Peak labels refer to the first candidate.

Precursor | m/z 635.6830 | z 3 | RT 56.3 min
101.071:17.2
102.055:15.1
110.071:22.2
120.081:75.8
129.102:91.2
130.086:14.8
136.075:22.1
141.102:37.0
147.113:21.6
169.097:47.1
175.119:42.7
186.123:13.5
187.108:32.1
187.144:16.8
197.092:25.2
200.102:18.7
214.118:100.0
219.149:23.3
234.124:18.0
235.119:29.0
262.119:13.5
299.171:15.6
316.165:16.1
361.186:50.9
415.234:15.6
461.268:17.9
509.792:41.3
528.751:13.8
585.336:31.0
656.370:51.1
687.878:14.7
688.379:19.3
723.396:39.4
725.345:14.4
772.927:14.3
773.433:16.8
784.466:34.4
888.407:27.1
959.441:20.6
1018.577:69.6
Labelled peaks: b_2+ (214.118) | Imm-F (120.081) | y_9+ (1018.577) | y_6+ (656.370) | b_3+ (361.186) | internal AP (169.097) | y_1+ (175.119) | y_9++ (509.792) | y_14++ (723.396) | internal AP-CO (141.102) | y_7+ (784.466) | y_5+ (585.336) | internal PH (235.119) | b_2-NH3+ (197.092) | Imm-H (110.071) | y_13++ iso1 (688.379) | internal AGA (200.102) | internal NF-CO (234.124) | y_8++ (461.268) | y_15++ iso1 (773.433) | internal VAGA (299.171) | Imm-E (102.055) | y_13++ (687.878) | y_15++ (772.927) | internal NF (262.119) | a_2+ (186.123)
Shortlist:
  VNFVAGAVEPHKAPALER (very strong)
Modifications: none
Intensity explained: 72%
Backbone bonds with an ion: 10 of 17
From protein: V-type proton ATPase 116 kDa subunit a 3 (TCIRG1, Q13488)
Species: Homo sapiens
Residues the ladder does not order: V1-N2, G6-E9, P14-E17

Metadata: organism=Homo sapiens. Sample conditions: material: peripheral blood mononuclear cells; treatment: untreated control; extract: nuclear proteins; method: Q Exactive LC-MS/MS. The digesting enzyme was trypsin. The data were collected using HCD fragmentation.